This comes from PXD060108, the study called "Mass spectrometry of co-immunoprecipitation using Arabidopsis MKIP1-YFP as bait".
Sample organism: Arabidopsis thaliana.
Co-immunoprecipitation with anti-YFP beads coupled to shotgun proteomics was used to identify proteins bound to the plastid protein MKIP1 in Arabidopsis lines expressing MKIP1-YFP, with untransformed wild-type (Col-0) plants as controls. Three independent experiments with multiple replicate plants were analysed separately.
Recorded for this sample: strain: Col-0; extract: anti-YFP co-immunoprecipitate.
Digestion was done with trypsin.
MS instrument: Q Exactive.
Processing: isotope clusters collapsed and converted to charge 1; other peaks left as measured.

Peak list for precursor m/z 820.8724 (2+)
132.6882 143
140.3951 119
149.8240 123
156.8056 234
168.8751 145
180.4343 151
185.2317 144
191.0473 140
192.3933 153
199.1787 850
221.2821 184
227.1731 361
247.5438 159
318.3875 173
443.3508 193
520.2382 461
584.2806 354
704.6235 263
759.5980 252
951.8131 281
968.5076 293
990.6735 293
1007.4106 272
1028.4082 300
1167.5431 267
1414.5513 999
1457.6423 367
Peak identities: 520.24 (y4); 1028.41 (y8); 1414.55 (y12); 227.17 (b2); 199.18 (a2)
Ranking:
1. LIAADEDTYEPM[Oxidation]EK: 60%
2. another sequence or form: 40%
Observed mass: 1639.730 Da